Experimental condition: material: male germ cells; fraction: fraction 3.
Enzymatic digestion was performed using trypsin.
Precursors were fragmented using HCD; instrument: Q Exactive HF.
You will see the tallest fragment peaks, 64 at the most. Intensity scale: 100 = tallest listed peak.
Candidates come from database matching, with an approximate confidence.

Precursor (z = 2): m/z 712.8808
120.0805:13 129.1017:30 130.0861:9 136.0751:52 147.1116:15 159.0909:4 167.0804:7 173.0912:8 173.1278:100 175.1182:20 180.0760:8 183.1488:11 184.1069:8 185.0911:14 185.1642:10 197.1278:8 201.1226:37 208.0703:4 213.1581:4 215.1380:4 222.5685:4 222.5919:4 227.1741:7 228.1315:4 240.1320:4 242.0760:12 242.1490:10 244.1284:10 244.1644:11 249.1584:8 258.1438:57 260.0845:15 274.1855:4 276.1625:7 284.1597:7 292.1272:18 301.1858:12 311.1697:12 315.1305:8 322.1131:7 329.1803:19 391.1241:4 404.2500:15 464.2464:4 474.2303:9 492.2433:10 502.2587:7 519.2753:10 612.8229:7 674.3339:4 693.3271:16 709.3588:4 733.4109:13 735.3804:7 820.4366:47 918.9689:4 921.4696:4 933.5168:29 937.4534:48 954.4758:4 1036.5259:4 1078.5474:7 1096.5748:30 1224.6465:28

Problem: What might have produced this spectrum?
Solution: SLGAYISTLDKEK [99%]

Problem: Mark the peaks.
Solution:
129.1017	y1-H2O
130.0861	y1-NH3
136.0751	imm. Y
147.1116	y1
173.1278	a2
197.1278	int(TL-H2O)
201.1226	b2
215.1380	int(TL)
240.1320	b3-H2O
242.1490	int(LGA)
244.1284	int(DK)
258.1438	b3
292.1272	int(GAY)
301.1858	a4
311.1697	b4-H2O
329.1803	b4
404.2500	y3
464.2464	a5
474.2303	b5-H2O
492.2433	b5
502.2587	y4-NH3
519.2753	y4
612.8229	y11++
733.4109	y6
820.4366	y7
933.5168	y8
1096.5748	y9
1224.6465	y11

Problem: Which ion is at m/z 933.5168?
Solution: The m/z 933.5168 peak is y8, meaning the last 8 residues (ISTLDKEK), charge 1+.

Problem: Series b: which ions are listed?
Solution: b2, b3, b4 and b5.

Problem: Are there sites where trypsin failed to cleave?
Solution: It contains 1, located after K11.